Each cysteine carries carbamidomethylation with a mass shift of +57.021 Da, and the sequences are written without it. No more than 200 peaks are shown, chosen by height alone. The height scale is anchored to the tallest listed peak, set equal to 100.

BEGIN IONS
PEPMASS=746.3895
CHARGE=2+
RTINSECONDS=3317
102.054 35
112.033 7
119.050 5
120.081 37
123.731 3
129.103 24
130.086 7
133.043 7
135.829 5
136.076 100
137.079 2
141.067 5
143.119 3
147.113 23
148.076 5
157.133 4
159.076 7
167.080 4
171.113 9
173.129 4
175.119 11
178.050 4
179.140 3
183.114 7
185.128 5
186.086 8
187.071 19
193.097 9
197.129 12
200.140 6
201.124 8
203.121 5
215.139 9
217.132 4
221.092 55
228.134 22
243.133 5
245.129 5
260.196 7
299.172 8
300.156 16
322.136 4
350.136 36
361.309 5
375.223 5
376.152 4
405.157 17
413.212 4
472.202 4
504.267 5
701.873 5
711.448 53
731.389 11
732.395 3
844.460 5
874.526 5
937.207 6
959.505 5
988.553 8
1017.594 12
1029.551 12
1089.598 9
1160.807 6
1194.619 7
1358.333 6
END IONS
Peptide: YGELANINLEDLK, probability 99%
Calculated monoisotopic mass: 1490.7617 Da | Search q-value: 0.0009 | Protein: Cysteine--tRNA ligase (cysS, S5ZYS9) | Observed mass: 1490.764 Da | Order not shown by the fragments: Y1-G2, A5-I7, N8-L9
Fragment assignments:
136.08	imm(Y)
221.09	b2+
350.14	b3+
102.05	imm(E)
129.10	y1-H2O+
147.11	y1+
300.16	internal GEL
1029.55	y9+
731.39	y6+
193.10	a2+
299.17	internal LAN
130.09	y1-NH3+
260.20	y2+
504.27	y4+
375.22	y3+
472.20	internal NLED
322.14	a3+
413.21	internal ANIN
732.40	y6+ 13C
137.08	imm(Y) 13C

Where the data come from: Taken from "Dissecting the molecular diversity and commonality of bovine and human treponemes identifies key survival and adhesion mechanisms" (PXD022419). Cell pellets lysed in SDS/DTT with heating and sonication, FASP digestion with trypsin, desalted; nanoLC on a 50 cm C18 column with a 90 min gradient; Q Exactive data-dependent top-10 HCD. The sample: organism: Treponema pedis; material: cell pellet. The enzyme used for digestion was trypsin. Measured on Q Exactive.